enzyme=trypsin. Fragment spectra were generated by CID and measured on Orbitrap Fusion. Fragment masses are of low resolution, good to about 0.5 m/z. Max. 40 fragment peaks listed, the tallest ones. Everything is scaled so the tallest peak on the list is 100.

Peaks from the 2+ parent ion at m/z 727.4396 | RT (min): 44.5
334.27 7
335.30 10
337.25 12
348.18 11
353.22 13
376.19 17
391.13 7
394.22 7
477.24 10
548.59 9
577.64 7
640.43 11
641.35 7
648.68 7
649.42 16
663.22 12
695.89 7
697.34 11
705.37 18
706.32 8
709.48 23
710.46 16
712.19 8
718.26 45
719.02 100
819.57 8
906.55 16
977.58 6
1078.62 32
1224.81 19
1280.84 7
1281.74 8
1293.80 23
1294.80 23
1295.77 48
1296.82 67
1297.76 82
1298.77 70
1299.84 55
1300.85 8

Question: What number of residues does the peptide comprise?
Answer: 8 amino acid residues.

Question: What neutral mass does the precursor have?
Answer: Subtract 1.00728 from the m/z and multiply the result by 2: 1452.865 Da.

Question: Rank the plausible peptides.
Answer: (tmtpro)-ATAANNK(tmtpro)R
Estimated probability: 95%
Other contenders: -

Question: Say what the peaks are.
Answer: {"348.18": "a(1)", "376.19": "b(1)", "477.24": "b(2)", "640.43": "b(7)^2", "705.37": "a(5)", "718.26": "prec-H2O^2", "906.55": "y(5)", "977.58": "y(6)", "1078.62": "y(7)"}